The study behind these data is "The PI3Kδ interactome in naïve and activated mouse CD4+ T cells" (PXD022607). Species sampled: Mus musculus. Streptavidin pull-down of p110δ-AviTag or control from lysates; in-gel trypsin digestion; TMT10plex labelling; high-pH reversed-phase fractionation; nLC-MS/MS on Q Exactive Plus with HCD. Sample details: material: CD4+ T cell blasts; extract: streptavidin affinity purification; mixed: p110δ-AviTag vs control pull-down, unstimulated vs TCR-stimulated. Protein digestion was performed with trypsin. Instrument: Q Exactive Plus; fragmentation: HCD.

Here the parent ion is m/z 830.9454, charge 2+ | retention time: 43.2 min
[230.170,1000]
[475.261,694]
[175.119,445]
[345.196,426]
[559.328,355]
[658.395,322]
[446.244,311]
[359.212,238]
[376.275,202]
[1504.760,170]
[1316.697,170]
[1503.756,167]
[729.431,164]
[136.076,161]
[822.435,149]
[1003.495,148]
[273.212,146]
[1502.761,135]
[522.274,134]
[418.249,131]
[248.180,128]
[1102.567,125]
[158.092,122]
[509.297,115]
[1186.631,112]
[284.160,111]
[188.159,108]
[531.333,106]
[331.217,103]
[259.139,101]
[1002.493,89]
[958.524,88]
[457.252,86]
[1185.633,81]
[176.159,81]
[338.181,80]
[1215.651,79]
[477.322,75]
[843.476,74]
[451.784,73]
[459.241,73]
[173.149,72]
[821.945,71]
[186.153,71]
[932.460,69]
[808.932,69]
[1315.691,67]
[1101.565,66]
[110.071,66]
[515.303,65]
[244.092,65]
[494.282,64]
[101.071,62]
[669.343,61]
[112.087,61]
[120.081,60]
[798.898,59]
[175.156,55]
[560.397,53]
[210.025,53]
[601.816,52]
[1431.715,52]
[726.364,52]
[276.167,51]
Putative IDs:
1. [+229.1629]-DTLVANNLDQATR isolated at M+1 (fairly high)
Theoretical neutral mass: 1658.8791 Da
Intensity explained: 60%
Measured neutral mass: 1659.876 Da (M+1 peak)
Residues the ladder does not order: N7-D9, Q10-A11
Fragment annotation:
y1 175.119
y2 276.167
y4 475.261
y9 1002.493
y10 1101.565
y12 1315.691
b1 345.196
b2 446.244
b3 559.328
b4 658.395
b5 729.431
b6 843.476
b9 1185.633
y1-NH3 158.092
y2-NH3 259.139
y4-H2O 457.252
a2 418.249
a3 531.333
int(DQ) 244.092
immonium Q 101.071
immonium R-NH3 112.087
intact tag 230.170
y9 M+1 1003.495
y10 M+1 1102.567
b9 M+1 1186.631
y12 M+1 1316.697